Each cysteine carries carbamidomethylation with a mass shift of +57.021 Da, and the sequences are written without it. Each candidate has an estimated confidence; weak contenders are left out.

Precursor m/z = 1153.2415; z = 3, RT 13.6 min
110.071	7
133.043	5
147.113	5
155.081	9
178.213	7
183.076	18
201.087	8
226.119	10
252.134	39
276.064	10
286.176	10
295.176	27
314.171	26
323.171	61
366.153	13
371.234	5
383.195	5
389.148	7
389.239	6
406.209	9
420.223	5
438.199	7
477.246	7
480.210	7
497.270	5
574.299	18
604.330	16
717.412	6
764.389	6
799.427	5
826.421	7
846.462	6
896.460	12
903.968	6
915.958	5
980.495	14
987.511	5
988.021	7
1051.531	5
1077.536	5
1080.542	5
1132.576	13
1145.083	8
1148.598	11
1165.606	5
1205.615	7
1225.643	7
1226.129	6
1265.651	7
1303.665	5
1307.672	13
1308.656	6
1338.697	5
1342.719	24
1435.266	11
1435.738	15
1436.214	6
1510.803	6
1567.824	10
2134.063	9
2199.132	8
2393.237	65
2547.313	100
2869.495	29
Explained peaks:
110.071 → imm(H)
133.043 → imm(C(cam))
147.113 → y1
155.081 → int PG
183.076 → b2-H2O
201.087 → b2
226.119 → int PGA
252.134 → int PPG
276.064 → int CD
286.176 → a3
314.171 → b3
323.171 → int PPGA
371.234 → y3-H2O
389.148 → int LCD
389.239 → y3
406.209 → int PGPPG
420.223 → int PPGAP
477.246 → int PPGAPG
497.270 → int PLSAQ
604.330 → y5
717.412 → y6
846.462 → y7
987.511 → y19²⁺
988.021 → y19²⁺ iso1
1132.576 → y10
1148.598 → y23²⁺
1225.643 → y25²⁺
1265.651 → y26-NH3²⁺
1342.719 → y12
1510.803 → y14
1567.824 → y15
2199.132 → y22
2393.237 → y24
2547.313 → y26
2869.495 → y30
Sequences that fit:
- [Acetyl]-SALCDPPGAPGPPGPAPATHGPAPLSAQELSQEIK: 99%
Modified residues: acetylation on the N-terminus | Calculated monoisotopic mass: 3456.6984 Da | Mass error: +1.2 ppm | Bond coverage: 18 of 34 | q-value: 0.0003 | Precursor neutral mass: 3456.703 Da

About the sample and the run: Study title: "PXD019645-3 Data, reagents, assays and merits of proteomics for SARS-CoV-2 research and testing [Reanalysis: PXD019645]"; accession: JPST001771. The digesting enzyme was trypsin. The instrument used was Orbitrap Fusion Lumos.